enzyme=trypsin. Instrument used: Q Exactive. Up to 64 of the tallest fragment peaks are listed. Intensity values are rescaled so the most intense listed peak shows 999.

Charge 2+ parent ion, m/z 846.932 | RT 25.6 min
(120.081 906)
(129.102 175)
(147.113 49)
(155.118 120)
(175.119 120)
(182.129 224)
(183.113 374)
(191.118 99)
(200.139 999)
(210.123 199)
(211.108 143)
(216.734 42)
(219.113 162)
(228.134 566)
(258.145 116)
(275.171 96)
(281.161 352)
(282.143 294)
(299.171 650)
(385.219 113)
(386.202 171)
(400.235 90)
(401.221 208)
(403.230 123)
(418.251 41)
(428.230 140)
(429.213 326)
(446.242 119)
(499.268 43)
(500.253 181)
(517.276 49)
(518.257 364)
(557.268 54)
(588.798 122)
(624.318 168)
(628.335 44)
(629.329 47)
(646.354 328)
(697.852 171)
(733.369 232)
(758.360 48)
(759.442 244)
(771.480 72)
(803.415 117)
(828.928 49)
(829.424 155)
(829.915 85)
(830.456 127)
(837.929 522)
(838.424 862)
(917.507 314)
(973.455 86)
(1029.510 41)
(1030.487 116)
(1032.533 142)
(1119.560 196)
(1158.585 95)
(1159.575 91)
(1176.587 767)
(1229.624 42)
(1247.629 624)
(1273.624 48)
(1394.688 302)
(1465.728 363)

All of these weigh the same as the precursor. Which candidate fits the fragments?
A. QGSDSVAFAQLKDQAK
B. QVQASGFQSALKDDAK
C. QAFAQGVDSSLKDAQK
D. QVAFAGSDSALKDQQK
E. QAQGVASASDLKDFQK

D, that is, QVAFAGSDSALKDQQK.

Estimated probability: 99%
Peak identities: y1 (147.113), y2 (275.171), y3 (403.230), y4 (518.257), y5 (646.354), y6 (759.442), y8 (917.507), y9 (1032.533), y10 (1119.560), y11 (1176.587), y11++ (588.798), y12 (1247.629), y12++ (624.318), y13 (1394.688), y13++ (697.852), y14 (1465.728), y14++ (733.369), b2 (228.134), b3 (299.171), b4 (446.242), b5 (517.276), y1-H2O (129.102), y2-NH3 (258.145), y3-H2O (385.219), y3-NH3 (386.202), y5-H2O (628.335), y5-NH3 (629.329), y11-NH3 (1159.575), y12-H2O (1229.624), b2-H2O (210.123), b2-NH3 (211.108), b3-H2O (281.161), b3-NH3 (282.143), b4-H2O (428.230), b4-NH3 (429.213), b5-H2O (499.268), b5-NH3 (500.253), b6-NH3 (557.268), b11-H2O (1029.510), b11-NH3 (1030.487), b12-NH3 (1158.585), b13-NH3 (1273.624), a2 (200.139), p-H2O++ (837.929), p-NH3++ (838.424), int AF-CO (191.118), int AF (219.113), immonium F (120.081)